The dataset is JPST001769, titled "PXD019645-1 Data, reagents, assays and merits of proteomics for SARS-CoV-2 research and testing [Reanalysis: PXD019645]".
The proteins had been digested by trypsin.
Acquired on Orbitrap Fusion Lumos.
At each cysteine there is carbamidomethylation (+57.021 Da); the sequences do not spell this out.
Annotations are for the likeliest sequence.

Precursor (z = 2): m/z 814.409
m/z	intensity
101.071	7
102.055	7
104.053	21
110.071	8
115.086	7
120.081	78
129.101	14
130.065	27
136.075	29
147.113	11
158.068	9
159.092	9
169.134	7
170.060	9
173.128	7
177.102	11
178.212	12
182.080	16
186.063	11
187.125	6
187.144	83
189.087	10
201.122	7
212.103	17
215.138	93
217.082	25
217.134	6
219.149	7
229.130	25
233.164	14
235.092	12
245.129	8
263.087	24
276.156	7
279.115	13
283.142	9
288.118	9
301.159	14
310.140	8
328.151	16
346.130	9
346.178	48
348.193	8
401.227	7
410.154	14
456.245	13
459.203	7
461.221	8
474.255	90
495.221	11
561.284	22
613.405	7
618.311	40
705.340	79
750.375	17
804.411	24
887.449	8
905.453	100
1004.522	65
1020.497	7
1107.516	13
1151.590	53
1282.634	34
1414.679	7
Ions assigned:
147.113: y1+
276.156: y2+
474.255: y4+
561.284: y5+
618.311: y6+
705.340: y7+
804.411: y8+
905.453: y9+
1004.522: y10+
1151.590: y11+
1282.634: y12+
215.138: b2+
346.178: b3+
129.101: y1-H2O+
456.245: y4-H2O+
887.449: y9-H2O+
459.203: b4-H2O+
187.144: a2+
173.128: int(VT-CO)
201.122: int(VT)
235.092: int(MM-CO)
245.129: int(LM)
263.087: int(MM)
279.115: int(MF)
310.140: int(PTE-H2O)
328.151: int(PTE)
348.193: int(FVT)
410.154: int(MMF)
102.055: imm E
104.053: imm M
120.081: imm F
Sequence: TLMMFVTVSGSPTEK
Confidence: confident, 99%
Elemental formula: C71H118N16O23S2
Share of listed intensity explained: 72%
Cleavages seen: 12 of 14
Precursor neutral mass: 1626.803 Da
Order taken from the database: T1-L2, P12-T13